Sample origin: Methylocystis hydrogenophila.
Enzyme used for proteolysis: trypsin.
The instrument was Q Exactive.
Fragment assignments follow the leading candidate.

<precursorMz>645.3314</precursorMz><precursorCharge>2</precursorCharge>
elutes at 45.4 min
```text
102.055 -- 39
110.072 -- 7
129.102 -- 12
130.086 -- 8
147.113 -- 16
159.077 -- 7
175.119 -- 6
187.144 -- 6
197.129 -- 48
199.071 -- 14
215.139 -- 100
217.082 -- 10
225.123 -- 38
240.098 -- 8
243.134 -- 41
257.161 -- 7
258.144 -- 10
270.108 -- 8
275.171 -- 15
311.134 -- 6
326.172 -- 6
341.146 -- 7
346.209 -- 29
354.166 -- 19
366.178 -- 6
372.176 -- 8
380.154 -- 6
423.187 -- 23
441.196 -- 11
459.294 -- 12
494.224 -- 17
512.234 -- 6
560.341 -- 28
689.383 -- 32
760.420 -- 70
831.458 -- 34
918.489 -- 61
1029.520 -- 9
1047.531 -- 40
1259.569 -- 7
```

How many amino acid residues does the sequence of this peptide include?
12 amino acid residues.

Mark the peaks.
a1 102.06
y1-H2O 129.10
y1-NH3 130.09
y1 147.11
SA internal 159.08
ES-H2O internal 199.07
a2 215.14
ES internal 217.08
b2-H2O 225.12
b2 243.13
y2-H2O 257.16
y2-NH3 258.14
y2 275.17
y3 346.21
b3-H2O 354.17
b3 372.18
b4-H2O 441.20
y4 459.29
b5-H2O 512.23
y5 560.34
y6 689.38
y7 760.42
y8 831.46
y9 918.49
y10-H2O 1029.52
y10 1047.53

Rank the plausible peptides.
#1 ELESAAETLAQK, confident

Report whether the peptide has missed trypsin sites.
No missed sites.

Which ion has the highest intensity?
The signal at m/z 215.139 corresponds to a2, namely the first 2 residues (EL), charge 1+, minus CO.